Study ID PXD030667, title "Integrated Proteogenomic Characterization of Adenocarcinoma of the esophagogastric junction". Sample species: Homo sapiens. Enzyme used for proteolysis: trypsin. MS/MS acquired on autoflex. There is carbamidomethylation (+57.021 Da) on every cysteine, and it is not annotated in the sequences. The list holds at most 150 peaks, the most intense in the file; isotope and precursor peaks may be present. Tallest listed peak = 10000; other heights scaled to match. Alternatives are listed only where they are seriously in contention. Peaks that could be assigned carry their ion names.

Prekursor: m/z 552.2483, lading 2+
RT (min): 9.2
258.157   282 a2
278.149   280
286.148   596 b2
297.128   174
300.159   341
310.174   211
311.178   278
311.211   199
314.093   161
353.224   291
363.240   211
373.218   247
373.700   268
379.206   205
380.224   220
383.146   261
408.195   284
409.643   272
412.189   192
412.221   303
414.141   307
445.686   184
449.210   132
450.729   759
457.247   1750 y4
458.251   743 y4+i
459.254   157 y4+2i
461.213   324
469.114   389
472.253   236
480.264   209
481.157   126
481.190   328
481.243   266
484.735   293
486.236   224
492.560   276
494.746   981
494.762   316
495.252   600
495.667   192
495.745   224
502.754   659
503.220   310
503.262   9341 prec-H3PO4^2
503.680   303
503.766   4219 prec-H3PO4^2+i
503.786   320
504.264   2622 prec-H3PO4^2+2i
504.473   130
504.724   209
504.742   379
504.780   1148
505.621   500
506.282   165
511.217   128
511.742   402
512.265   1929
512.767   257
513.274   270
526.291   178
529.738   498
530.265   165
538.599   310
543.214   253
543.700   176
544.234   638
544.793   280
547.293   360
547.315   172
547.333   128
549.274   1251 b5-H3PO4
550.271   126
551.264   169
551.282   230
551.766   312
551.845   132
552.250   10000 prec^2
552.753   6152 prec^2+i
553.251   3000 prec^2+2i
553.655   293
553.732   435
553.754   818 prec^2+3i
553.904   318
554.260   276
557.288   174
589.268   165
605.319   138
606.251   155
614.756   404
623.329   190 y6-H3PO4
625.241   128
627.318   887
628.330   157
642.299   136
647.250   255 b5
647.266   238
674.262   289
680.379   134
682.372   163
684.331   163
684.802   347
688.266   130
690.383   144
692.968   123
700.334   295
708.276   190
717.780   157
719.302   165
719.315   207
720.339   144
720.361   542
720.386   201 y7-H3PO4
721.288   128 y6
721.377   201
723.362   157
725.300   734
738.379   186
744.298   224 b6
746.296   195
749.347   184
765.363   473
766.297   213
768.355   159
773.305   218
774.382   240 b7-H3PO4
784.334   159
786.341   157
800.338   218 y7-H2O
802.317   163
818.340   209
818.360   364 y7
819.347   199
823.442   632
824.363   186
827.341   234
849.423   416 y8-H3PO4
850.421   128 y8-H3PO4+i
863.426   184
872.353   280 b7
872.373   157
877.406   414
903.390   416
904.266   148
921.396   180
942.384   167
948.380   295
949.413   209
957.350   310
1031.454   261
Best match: REPPS(ph)PQGR - 0.99
Modifications: phosphorylation on S5
Precursor mass error: -9.1 ppm
Bond coverage: 5 of 8
Protein match: MAP kinase-activating death domain protein (MADD, Q8WXG6)
Residues: 926-934
Taxon: Homo sapiens